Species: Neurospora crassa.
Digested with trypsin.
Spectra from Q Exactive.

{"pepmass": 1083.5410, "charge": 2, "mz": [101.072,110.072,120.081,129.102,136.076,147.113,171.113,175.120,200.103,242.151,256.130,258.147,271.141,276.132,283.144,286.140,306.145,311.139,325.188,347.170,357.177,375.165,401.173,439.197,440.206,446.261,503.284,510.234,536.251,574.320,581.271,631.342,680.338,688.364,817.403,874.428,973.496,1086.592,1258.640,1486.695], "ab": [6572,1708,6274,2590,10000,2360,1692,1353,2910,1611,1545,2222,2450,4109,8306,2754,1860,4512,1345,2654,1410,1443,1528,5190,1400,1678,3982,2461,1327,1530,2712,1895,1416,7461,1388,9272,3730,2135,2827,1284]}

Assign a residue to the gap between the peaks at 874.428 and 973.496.
Subtraction gives 99.068, which matches the residue mass of valine (V) (99.068).

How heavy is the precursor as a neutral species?
2165.067 Da, found by subtracting 1.00728 from the m/z and multiplying the difference by 2.

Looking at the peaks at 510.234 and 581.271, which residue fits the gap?
Spacing 71.037 -> alanine (A), residue mass 71.037.

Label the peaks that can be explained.
147.11 is y1+ +K, 446.26 is y4+ +GLE, 503.28 is y5+ +G, 574.32 is y6+ +A, 631.34 is y7+ +G, 688.36 is y8+ +G, 817.40 is y9+ +E, 874.43 is y10+ +G, 973.50 is y11+ +V, 1086.59 is y12+ +I, 1258.64 is y14+ +GD, 311.14 is b2+ +YF, 439.20 is b3+ +Q, 510.23 is b4+ +A, 581.27 is b5+ +A, 680.34 is b6+ +V, 129.10 is y1-H2O+, 258.15 is y2-H2O+, 283.14 is a2+, 171.11 is int(AV), 200.10 is int(QA), 242.15 is int(AAV), 271.14 is int(QAA), 276.13 is int(FQ), 286.14 is int(AVD), 347.17 is int(FQA), 357.18 is int(AAVD), 101.07 is imm. Q, 120.08 is imm. F, 136.08 is imm. Y

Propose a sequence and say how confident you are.
YFQAAVDLGDIVGEGGAGGLEK
Reliability: confident
Also possible: none in contention